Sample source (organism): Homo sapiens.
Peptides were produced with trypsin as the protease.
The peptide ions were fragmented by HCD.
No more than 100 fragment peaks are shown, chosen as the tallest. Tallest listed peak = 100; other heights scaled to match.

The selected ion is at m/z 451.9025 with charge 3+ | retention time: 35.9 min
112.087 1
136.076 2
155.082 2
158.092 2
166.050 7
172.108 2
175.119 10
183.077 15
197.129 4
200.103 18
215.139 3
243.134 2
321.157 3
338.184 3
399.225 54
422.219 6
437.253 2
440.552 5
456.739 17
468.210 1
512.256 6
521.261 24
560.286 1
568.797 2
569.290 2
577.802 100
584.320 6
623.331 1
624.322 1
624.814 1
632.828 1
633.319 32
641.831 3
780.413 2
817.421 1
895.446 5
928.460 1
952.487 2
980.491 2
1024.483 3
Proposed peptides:
1. AQLEDGRFVYR, probability 99%
Chemical formula: C60H92N18O18; Theoretical neutral mass: 1352.6837 Da; Error: +1.5 ppm; Protein: Transcriptional enhancer factor TEF-4 (TEAD2, Q15562); Position in protein: 363-373; Species: Homo sapiens; Residues whose order the peaks leave open: G6-R7
Ion assignments: 175.12 = y1, 338.18 = y2, 437.25 = y3, 584.32 = y4, 399.23 = y6 2+, 456.74 = y7 2+, 521.26 = y8 2+, 577.80 = y9 2+, 641.83 = y10 2+, 200.10 = b2, 158.09 = y1-NH3, 321.16 = y2-NH3, 780.41 = y6-NH3, 895.45 = y7-NH3, 1024.48 = y8-NH3, 512.26 = y8-H2O 2+, 568.80 = y9-H2O 2+, 569.29 = y9-NH3 2+, 632.83 = y10-H2O 2+, 633.32 = y10-NH3 2+, 183.08 = b2-NH3, 172.11 = a2, 215.14 = LE-CO internal, 243.13 = LE internal, 112.09 = imm R-NH3, 136.08 = imm Y